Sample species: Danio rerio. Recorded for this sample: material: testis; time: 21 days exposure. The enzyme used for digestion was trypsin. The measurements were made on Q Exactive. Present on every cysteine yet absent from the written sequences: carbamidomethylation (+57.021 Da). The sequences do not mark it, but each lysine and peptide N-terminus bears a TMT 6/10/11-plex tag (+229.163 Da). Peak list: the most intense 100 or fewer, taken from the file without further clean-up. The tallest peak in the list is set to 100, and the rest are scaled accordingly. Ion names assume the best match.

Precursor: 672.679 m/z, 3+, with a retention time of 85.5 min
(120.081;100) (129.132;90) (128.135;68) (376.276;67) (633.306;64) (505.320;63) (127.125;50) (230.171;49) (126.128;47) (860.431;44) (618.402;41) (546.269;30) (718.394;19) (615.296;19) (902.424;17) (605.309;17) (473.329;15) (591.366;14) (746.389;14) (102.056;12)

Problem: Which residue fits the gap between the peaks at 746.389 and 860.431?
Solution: Difference 114.042, in line with asparagine (N) (residue mass 114.043).

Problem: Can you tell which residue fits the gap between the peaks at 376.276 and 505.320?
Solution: The step is 129.044; glutamate (E) has residue mass 129.043 and matches it.

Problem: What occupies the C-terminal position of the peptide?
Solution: K, that is, lysine.

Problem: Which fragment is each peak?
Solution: y1 376.276, y2 505.320, y3 618.402, b4 546.269, b5 633.306, b6 746.389, b7 860.431, b5-H2O 615.296, a5 605.309, a6 718.394, E immonium 102.056, F immonium 120.081, cleaved tag 230.171, reporter 126.128, reporter 127.125, reporter 128.135, reporter 129.132

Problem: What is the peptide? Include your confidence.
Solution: DGSGSINFDEFLEK
Est. probability: 99%

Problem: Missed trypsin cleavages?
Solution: None were missed.